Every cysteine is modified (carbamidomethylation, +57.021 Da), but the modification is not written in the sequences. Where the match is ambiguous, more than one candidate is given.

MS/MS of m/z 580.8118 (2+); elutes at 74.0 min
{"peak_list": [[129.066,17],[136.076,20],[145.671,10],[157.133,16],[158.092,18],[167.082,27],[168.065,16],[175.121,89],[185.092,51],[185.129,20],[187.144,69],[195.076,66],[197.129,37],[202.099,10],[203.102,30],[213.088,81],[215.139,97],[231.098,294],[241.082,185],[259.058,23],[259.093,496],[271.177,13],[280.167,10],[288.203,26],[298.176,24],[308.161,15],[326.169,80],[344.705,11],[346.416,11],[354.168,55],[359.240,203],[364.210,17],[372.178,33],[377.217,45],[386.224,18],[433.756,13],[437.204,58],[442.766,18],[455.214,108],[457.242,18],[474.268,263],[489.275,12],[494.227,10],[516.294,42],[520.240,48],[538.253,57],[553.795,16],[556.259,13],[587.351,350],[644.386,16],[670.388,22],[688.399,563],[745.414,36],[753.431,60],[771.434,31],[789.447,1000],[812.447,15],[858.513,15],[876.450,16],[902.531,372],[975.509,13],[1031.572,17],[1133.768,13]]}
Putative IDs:
* EEITTLDALR (99%)
PTMs: none | Elemental formula: C49H85N13O19 | Monoisotopic mass: 1159.6085 Da | Mass error: +0.5 ppm | Explained intensity: 84% | Bond coverage: 9 of 9 | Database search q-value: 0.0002 | Protein: Programmed cell death protein 4 (RvY_07243-1, A0A1D1V417) | Residues: 164-173 | Protein's organism: Ramazzottius varieornatus | Neutral mass: 1159.609 Da
Fragment assignments:
y1 175.121
y2 288.203
y3 359.240
y4 474.268
y5 587.351
y6 688.399
y6²⁺ 344.705
y7 789.447
y8 902.531
y9 1031.572
y9²⁺ 516.294
b2 259.093
b3 372.178
y1-NH3 158.092
y2-NH3 271.177
y4-NH3 457.242
y6-H2O 670.388
y7-H2O 771.434
y7-H2O²⁺ 386.224
y8-H2O²⁺ 442.766
b2-H2O 241.082
b3-H2O 354.168
b4-H2O 455.214
b5-H2O 556.259
a2 231.098
internal-AL-CO 157.133
internal-TT-H2O 185.092
internal-AL 185.129
internal-IT-CO 187.144
internal-IT-H2O 197.129
internal-TT 203.102
internal-IT 215.139

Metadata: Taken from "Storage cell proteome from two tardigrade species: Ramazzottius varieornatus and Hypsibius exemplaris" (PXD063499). Species listed for the study: Ramazzottius varieornatus and Hypsibius exemplaris. Experimental condition: material: storage cells; treatment: starved 48 h. Protease for the digest: trypsin. MS/MS on Orbitrap Exploris 480, fragmentation by HCD.